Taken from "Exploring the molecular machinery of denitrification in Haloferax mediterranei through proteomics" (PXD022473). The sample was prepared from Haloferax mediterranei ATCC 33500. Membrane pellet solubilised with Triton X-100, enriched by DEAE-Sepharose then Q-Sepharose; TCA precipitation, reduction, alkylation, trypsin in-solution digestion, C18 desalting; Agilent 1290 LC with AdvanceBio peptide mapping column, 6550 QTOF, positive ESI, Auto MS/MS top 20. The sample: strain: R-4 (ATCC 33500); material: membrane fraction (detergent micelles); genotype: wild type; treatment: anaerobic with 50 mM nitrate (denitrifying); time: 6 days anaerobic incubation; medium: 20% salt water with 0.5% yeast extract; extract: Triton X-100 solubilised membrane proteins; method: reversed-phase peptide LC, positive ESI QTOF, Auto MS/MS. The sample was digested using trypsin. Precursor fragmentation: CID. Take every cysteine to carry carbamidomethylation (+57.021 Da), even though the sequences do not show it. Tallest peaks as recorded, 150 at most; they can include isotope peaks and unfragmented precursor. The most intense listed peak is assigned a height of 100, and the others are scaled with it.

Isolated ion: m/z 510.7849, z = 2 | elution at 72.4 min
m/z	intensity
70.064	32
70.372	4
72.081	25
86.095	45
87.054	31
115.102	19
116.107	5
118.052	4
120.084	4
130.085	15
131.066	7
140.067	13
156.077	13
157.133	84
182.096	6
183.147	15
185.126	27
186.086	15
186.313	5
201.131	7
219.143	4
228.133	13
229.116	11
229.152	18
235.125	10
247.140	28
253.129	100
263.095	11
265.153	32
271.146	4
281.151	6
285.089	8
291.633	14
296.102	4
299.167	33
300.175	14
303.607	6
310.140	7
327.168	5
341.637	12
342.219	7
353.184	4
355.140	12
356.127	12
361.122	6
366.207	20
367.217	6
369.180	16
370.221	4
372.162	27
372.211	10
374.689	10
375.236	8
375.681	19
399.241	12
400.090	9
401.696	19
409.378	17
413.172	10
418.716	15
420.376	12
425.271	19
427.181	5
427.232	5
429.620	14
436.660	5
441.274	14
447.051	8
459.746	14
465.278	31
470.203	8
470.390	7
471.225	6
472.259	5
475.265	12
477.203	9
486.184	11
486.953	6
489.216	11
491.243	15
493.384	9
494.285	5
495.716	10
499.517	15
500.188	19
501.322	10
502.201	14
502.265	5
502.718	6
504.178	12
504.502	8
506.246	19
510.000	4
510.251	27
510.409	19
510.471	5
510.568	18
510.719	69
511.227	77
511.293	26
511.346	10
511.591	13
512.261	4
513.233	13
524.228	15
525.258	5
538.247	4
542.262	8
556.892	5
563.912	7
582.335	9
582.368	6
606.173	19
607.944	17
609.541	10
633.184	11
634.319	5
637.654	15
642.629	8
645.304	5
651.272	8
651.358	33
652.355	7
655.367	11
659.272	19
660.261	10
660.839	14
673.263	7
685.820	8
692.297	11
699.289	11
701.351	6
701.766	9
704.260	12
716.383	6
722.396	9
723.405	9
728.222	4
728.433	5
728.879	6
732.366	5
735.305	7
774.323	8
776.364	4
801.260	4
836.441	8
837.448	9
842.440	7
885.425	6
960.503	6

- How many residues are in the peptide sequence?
  Number of residues: 9.

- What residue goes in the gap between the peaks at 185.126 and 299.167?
  Subtraction gives 114.041, which matches the residue mass of asparagine (N) (114.043).

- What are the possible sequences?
  ALNAWVLPH (confidence 0.99)

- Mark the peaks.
  y1 156.077, y2 253.129, y3 366.207, y4 465.278, y5 651.358, y6 722.396, y7 836.441, y7^2+ 418.716, y8^2+ 475.265, b2 185.126, b3 299.167, b6 655.367, b4-NH3 353.184, a2 157.133, precursor-NH3^2+ 502.265, internal WVL 399.241, immonium P 70.064, immonium V 72.081, immonium L/I 86.095, immonium N 87.054

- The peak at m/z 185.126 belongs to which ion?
  The ion at m/z 185.126 is b2, corresponding to the first 2 residues (AL), charge 1+.